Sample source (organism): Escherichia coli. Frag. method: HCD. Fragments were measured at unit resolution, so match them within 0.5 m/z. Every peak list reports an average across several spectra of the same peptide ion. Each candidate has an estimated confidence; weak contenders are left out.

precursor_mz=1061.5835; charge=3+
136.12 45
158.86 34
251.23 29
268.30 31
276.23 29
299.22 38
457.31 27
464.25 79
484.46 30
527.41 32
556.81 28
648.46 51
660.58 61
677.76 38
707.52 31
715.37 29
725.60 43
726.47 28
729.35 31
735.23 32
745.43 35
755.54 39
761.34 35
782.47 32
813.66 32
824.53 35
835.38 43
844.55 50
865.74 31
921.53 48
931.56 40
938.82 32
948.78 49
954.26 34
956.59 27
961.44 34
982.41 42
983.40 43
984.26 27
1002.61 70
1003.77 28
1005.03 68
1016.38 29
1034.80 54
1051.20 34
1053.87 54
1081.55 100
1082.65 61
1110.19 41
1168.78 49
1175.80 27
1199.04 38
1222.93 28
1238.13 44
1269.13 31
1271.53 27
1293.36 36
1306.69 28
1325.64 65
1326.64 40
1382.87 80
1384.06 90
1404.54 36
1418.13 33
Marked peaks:
m/z 1081.55: b10
m/z 1382.87: y14
m/z 464.25: y4
m/z 1002.61: y10
m/z 1082.65: b10 M+1
m/z 1034.80: b21++
m/z 648.46: y6
m/z 844.55: b17++
m/z 136.12: immonium Y
m/z 835.38: y17++ or b17-H2O++
m/z 931.56: y9
m/z 761.34: y7
m/z 268.30: y5++
m/z 707.52: b7
m/z 1003.77: y10 M+1
What it could be:
#1 HGLAQSIFQVGGNFGSSLGPLLAAVIIAPYGK, 90%
Chemical formula: C148H232N38O40 | Explained intensity: 30% | Residues the ladder does not order: H1-I7, F8-V10, G11-S17, G19-L21, A24-V25, P29-K32